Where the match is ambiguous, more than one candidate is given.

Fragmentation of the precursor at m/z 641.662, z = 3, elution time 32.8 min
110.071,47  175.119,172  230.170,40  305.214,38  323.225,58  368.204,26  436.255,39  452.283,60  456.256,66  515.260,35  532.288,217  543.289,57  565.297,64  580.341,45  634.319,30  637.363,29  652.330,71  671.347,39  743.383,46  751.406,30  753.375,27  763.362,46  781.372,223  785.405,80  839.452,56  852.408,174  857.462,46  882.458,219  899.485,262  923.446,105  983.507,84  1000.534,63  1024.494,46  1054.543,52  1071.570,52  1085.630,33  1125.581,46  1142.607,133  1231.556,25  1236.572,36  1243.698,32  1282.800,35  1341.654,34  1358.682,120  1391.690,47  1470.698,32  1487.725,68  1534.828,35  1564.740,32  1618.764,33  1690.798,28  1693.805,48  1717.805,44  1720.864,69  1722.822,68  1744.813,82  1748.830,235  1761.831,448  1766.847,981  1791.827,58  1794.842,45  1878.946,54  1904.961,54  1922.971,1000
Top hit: [+304.2071]-MESEAATPGGRPPYR
Match confidence: 99%
Other candidates: none
Elemental formula: C76[13C]7H132N22[15N]2O26S
Matched intensity: 54%
Bond coverage: 9 of 14
Taxon: Rattus norvegicus
Observed mass: 1921.964 Da
Order taken from the database: P8-R11, P12-Y14
Fragment annotation:
110.071,47[none]  175.119,172[y1+]  230.170,40[none]  305.214,38[intact tag]  323.225,58[none]  368.204,26[internal PGGR]  436.255,39[b1+]  452.283,60[none]  456.256,66[none]  515.260,35[y4-NH3+]  532.288,217[y4+]  543.289,57[none]  565.297,64[b2+]  580.341,45[none]  634.319,30[b3-H2O+]  637.363,29[none]  652.330,71[b3+]  671.347,39[none]  743.383,46[none]  751.406,30[none]  753.375,27[a4+]  763.362,46[b4-H2O+]  781.372,223[b4+]  785.405,80[y7-NH3+]  839.452,56[none]  852.408,174[b5+]  857.462,46[none]  882.458,219[y8-NH3+]  899.485,262[y8+]  923.446,105[b6+]  983.507,84[y9-NH3+]  1000.534,63[y9+]  1024.494,46[b7+]  1054.543,52[y10-NH3+]  1071.570,52[y10+]  1085.630,33[none]  1125.581,46[y11-NH3+]  1142.607,133[y11+]  1231.556,25[none]  1236.572,36[none]  1243.698,32[none]  1282.800,35[none]  1341.654,34[y13-NH3+]  1358.682,120[y13+]  1391.690,47[b11+]  1470.698,32[y14-NH3+]  1487.725,68[y14+]  1534.828,35[none]  1564.740,32[none]  1618.764,33[none]  1690.798,28[none]  1693.805,48[none]  1717.805,44[none]  1720.864,69[none]  1722.822,68[none]  1744.813,82[none]  1748.830,235[none]  1761.831,448[none]  1766.847,981[none]  1791.827,58[none]  1794.842,45[none]  1878.946,54[none]  1904.961,54[none]  1922.971,1000[prec+]

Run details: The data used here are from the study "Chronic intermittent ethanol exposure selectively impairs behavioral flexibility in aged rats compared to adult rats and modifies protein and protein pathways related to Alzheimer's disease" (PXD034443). The sample was taken from Rattus norvegicus. Experimental condition: material: hippocampus; time: young adult (8 weeks old at start); tmt mix: ethanol gavage and water gavage rats; fraction: 16. For digestion, trypsin was used. For these measurements the instrument was Q Exactive HF.